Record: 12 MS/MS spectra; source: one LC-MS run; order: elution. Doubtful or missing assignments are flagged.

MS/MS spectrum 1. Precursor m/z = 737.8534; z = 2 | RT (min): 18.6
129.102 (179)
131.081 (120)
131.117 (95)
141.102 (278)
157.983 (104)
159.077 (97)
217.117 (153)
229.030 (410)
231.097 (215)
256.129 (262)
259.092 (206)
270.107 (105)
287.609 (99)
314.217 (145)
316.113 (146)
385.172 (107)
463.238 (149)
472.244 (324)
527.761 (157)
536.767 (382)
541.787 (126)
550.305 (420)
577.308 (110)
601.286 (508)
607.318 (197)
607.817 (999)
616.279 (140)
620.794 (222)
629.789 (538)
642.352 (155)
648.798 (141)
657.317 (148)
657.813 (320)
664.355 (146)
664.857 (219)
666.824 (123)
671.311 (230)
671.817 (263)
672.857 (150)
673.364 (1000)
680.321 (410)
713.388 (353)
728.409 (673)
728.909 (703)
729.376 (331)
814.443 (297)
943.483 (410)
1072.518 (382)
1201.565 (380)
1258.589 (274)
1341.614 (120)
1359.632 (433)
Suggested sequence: KK[+57.0215]AEGAATEEEGTP
Assignment confidence: tentative
Could also be: KKAE[+57.0215]GAATEEEGTP, speculative; [+57.0215]-KKAEGAATEEEGTP, speculative
What each peak is, assuming the first:
131.081  internal GT-CO
159.077  internal GT
217.117  y2
231.097  internal TE
256.129  y3-H2O
259.092  internal EE
314.217  b2
316.113  internal EEG
385.172  y4-H2O
463.238  b9-H2O++
472.244  b9++
527.761  b10-H2O++
536.767  b10++
601.286  b11++
620.794  b12-H2O++
629.789  b12++
642.352  b6
671.311  b13-H2O++
671.817  b13-NH3++
680.321  b13++
713.388  b7
814.443  b8
943.483  b9
1072.518  b10
1201.565  b11
1258.589  b12
1341.614  b13-H2O
1359.632  b13

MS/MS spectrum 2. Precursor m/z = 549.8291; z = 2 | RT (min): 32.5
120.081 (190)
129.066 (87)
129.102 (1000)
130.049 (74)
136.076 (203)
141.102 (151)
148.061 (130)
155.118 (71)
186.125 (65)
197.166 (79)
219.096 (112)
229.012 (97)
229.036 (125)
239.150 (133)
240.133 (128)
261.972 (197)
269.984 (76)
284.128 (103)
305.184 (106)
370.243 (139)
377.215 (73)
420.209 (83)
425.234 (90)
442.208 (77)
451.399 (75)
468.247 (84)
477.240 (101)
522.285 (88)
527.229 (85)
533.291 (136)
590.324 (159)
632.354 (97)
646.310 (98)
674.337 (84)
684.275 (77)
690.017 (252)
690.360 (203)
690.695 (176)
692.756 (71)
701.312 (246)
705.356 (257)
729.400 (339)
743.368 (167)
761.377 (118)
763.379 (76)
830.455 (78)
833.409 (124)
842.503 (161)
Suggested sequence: KQLPVLDK[+57.0215]T
Assignment confidence: fair
Could also be: KQLPVLD[+57.0215]KT, speculative
What each peak is, assuming the first:
239.150  b2-H2O
240.133  b2-NH3
305.184  y2
370.243  b3
420.209  y3
533.291  y4
632.354  y5
729.400  y6
842.503  y7

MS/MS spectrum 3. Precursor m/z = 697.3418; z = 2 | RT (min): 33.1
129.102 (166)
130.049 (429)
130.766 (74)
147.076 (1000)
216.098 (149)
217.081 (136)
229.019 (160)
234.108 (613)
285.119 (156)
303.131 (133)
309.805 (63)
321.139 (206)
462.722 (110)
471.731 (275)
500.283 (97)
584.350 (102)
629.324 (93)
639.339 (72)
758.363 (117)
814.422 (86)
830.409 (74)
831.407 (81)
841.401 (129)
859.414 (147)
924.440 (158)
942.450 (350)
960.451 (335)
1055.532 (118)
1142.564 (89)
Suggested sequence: [+57.0215]-KSNIEETTISSQ
Assignment confidence: speculative
Could also be: KSNIE[+57.0215]ETTISSQ, speculative; K[+57.0215]SNIEETTISSQ, speculative
What each peak is, assuming the first:
130.049  y1-NH3
147.076  y1
216.098  y2-H2O
217.081  y2-NH3
234.108  y2
303.131  y3-H2O
321.139  y3
471.731  b8-H2O++
500.283  b4
629.324  b5
758.363  b6
841.401  b7-H2O
859.414  b7
942.450  b8-H2O
960.451  b8
1055.532  b9-H2O
1142.564  b10-H2O

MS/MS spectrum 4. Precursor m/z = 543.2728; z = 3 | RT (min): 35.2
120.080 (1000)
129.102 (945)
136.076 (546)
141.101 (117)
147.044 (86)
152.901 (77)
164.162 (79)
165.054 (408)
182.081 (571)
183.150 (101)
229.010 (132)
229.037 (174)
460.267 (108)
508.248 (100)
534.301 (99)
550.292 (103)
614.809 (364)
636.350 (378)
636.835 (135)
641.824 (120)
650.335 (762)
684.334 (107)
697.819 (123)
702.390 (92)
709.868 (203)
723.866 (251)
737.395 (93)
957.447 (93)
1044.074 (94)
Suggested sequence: KTKANN[+0.9840]RVADEAFY
Assignment confidence: tentative
Could also be: KTKAN[+0.9840]NRVADEAFY, tentative
Source protein: Clathrin light chain A (CLTA, P09496); Position in protein: 156-169
What each peak is, assuming the first:
120.080  imm(F)
136.076  imm(Y)
182.081  y1
550.292  b10++
614.809  b11++
641.824  b12-NH3++
650.335  b12++
723.866  b13++

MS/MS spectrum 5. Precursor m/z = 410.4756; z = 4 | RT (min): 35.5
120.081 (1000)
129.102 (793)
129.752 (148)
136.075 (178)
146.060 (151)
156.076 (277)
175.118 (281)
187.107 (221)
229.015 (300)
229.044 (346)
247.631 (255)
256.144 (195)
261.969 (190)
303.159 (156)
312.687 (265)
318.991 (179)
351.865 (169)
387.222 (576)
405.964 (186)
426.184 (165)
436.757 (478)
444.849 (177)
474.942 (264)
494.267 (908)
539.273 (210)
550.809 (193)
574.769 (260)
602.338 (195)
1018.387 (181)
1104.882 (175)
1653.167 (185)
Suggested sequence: KHC[+57.0215]ILDVSANAVRR
Assignment confidence: good
Could also be: n/a
Source protein: Disks large homolog 4 (DLG4, P78352); Position in protein: 624-637; Termini: one end was not made by the enzyme
What each peak is:
175.118  y1
387.222  y7++
426.184  b3
436.757  y8++
494.267  y9++
539.273  b4
550.809  y10++

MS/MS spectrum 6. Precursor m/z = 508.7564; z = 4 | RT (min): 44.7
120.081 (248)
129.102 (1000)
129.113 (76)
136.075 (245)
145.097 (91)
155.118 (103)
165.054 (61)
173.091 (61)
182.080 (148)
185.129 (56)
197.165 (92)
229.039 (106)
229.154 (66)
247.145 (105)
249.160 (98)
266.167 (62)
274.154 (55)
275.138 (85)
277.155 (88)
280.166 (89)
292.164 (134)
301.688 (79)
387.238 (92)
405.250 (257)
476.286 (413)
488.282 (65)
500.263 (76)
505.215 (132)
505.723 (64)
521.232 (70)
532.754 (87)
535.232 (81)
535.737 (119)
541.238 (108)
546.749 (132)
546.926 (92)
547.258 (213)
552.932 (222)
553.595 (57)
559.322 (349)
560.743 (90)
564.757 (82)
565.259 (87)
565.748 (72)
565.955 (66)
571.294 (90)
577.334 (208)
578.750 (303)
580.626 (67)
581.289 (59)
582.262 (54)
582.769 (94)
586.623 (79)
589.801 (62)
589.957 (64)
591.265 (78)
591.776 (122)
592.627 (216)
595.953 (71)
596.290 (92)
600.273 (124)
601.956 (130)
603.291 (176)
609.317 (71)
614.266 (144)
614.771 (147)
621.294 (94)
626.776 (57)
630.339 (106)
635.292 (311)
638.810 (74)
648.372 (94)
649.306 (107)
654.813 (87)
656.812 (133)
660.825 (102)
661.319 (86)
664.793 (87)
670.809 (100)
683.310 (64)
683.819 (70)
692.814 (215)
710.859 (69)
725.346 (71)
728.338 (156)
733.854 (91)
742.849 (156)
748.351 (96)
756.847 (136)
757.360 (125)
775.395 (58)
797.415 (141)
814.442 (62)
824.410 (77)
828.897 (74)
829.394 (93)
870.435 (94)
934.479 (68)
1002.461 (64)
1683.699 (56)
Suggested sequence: KYLATASTM[+15.9949]DHARHGFLP
Assignment confidence: good
Could also be: n/a
Source protein: Myelin basic protein (MBP, P02686); Position in protein: 147-164; Termini: one end was not made by the enzyme
What each peak is:
120.081  imm(F)
129.113  imm(R)
136.075  imm(Y)
229.154  y2
274.154  b2-H2O
275.138  b2-NH3
280.166  b5-H2O++
292.164  b2
387.238  b3-H2O
405.250  b3
476.286  b4
541.238  b10-NH3++
552.932  b15+++
559.322  b5-H2O
577.334  b5
601.956  b16+++
648.372  b6
649.306  y11++
660.825  y12-CH4SO++
683.819  y12-H2O++
692.814  y12++
728.338  y13++
828.897  b15++
829.394  b15++ isotope

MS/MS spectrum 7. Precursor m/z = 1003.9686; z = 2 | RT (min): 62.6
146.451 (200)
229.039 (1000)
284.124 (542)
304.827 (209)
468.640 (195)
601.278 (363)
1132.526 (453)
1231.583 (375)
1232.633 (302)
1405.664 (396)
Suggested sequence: KEFQDAGEQVVSSPADVAE isolated at M+1
Assignment confidence: tentative
Could also be: n/a
What each peak is:
284.124  internal PAD
601.278  y6
1132.526  b10
1231.583  b11
1405.664  b13

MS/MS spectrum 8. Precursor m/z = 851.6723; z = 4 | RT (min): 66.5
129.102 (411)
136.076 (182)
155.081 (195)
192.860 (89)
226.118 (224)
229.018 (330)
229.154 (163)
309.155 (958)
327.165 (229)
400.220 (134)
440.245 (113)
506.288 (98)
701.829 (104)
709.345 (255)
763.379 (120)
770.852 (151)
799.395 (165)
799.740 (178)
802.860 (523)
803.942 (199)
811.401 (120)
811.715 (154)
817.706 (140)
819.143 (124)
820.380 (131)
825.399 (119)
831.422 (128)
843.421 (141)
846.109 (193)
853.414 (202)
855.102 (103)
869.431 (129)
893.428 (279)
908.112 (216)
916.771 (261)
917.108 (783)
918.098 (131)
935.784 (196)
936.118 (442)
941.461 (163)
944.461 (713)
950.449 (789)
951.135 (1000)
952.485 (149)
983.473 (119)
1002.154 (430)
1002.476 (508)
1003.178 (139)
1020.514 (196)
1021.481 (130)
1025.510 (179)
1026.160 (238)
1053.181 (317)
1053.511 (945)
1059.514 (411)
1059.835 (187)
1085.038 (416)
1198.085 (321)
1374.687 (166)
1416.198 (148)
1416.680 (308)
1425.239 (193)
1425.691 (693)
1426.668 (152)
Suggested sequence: KSPSPPDGSPAATPEIRVN[+0.9840]HEPEPAGGATPGATLP
Assignment confidence: fair
Could also be: n/a
What each peak is:
226.118  internal PAG
229.154  y2
327.165  internal SPAA
400.220  b4
440.245  y5-H2O
701.829  b15-NH3++
709.345  b7
831.422  b24+++
853.414  b9
855.102  b25+++
916.771  b28+++
917.108  b28+++ isotope
950.449  b10
1002.154  y31+++
1020.514  b20++
1021.481  b11
1025.510  b32+++
1085.038  b21++
1198.085  b23++
1374.687  b28++
1416.198  b29-H2O++
1416.680  b29-NH3++

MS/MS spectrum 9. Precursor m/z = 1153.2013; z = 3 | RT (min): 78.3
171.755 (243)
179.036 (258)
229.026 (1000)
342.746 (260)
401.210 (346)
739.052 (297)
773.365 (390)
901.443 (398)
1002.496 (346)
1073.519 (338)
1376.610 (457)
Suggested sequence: KSGAWFFGSGPQQTSQDGTLSDTATGAGSEVPRE isolated at M+1
Assignment confidence: tentative
Could also be: n/a
What each peak is:
401.210  y3
773.365  y7
901.443  y9
1002.496  y10
1073.519  y11
1376.610  y14

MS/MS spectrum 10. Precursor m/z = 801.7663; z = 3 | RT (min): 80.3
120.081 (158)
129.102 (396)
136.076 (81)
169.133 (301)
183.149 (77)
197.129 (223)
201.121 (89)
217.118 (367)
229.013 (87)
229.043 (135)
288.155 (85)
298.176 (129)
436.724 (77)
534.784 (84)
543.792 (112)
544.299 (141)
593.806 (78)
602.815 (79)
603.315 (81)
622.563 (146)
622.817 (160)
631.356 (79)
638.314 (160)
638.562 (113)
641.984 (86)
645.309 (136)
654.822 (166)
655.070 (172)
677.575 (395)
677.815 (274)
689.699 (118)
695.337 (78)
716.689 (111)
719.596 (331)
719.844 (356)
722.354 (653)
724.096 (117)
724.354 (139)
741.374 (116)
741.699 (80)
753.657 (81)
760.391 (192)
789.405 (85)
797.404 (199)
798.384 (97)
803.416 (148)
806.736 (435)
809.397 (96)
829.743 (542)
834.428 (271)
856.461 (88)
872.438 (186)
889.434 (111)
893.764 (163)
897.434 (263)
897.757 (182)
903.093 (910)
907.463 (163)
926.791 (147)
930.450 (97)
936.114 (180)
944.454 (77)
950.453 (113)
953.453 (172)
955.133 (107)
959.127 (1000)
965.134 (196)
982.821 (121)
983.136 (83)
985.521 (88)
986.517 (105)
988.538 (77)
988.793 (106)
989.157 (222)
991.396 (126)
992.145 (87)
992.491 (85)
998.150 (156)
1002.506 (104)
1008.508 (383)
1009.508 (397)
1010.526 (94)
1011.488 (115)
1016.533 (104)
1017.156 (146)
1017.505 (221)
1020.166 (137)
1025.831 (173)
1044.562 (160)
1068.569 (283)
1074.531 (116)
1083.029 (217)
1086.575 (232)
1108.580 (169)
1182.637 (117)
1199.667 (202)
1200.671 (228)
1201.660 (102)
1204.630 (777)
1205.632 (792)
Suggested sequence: KLATQSNEITIPVTFESRAQLG
Assignment confidence: good
Could also be: n/a
Source protein: Heat shock protein beta-1 (HSPB1, P04792); Position in protein: 171-192; Termini: one end was not made by the enzyme
What each peak is:
120.081  imm(F)
436.724  b8++
534.784  b10-H2O++
543.792  b10++
544.299  b10++ isotope
593.806  y11-H2O++
602.815  y11++
603.315  y11++ isotope
631.356  y6
760.391  y7
872.438  b8
907.463  y8
985.521  b9
986.517  y18-H2O++
1008.508  y9
1009.508  y9 isotope
1068.569  b10-H2O
1086.575  b10
1182.637  b11-NH3
1199.667  b11
1200.671  b11 isotope
1204.630  y11
1205.632  y11 isotope

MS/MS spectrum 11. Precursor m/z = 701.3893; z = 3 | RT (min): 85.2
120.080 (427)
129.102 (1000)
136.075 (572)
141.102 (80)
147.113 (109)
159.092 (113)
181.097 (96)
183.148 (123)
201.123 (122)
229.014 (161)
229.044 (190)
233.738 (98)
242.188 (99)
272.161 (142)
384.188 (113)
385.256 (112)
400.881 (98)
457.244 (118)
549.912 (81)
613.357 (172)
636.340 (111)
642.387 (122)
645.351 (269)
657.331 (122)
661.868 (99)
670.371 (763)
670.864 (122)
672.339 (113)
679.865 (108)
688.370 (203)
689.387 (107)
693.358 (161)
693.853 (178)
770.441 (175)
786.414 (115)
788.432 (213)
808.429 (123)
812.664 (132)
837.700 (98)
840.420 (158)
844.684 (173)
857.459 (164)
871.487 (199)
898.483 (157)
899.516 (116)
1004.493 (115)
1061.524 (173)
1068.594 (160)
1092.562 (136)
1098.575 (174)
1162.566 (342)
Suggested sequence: KVNN[+0.9840]ASLIGLGYTQTLRPGV
Assignment confidence: tentative
Could also be: KVN[+0.9840]NASLIGLGYTQTLRPGV, speculative
Source protein: Non-selective voltage-gated ion channel VDAC3 (VDAC3, Q9Y277); Position in protein: 236-255
What each peak is, assuming the first:
136.075  imm(Y)
272.161  y3
457.244  b4
642.387  y6
770.441  y7
871.487  y8
898.483  b9
1068.594  b11

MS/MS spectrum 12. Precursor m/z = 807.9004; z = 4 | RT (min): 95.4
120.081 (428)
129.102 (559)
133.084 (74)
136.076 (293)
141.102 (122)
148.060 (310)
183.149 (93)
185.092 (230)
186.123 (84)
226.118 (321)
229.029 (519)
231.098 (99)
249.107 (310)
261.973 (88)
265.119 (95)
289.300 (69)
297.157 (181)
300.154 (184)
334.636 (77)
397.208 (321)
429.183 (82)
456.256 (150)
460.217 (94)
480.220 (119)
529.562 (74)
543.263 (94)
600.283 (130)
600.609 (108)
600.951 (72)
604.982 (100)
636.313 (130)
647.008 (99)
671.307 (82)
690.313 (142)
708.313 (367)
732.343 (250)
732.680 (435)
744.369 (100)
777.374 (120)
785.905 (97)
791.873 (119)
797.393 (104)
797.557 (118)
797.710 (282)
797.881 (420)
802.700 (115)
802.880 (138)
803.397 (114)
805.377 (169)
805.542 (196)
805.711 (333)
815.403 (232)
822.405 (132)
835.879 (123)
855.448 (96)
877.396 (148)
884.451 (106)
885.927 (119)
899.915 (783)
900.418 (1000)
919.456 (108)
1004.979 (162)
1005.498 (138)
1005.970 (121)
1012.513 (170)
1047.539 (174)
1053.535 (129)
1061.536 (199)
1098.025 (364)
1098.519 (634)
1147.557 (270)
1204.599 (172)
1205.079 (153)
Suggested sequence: KDC[+57.0215]FIIYQGHHGDVGAPIADVILPGAAYTE isolated at M+1
Assignment confidence: good
Could also be: n/a
Source protein: NADH-ubiquinone oxidoreductase 75 kDa subunit, mitochondrial (NDUFS1, P28331); Position in protein: 562-591
What each peak is:
120.081  imm(F)
136.076  imm(Y)
148.060  y1
226.118  b2-H2O
231.098  y2-H2O
249.107  y2
297.157  internal PGAA
300.154  internal IAD
397.208  internal PIAD
460.217  internal PGAAY
600.283  b16+++
690.313  y7-H2O
708.313  y7
732.343  b20+++
732.680  b20+++ isotope
803.397  precursor-NH3++++
835.879  b14++
899.915  b16++
900.418  b16++ isotope
1004.979  b18++
1098.025  b20++
1098.519  b20++ isotope
1147.557  b21++

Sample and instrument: Origin (species): Homo sapiens. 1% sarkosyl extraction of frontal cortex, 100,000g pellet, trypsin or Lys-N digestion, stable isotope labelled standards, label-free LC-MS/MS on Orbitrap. Recorded for this sample: material: frontal cortex; clinical group: Alzheimer's disease. Peptides were produced with Lys-N as the protease. Note that the data were acquired on Orbitrap Eclipse with HCD fragmentation.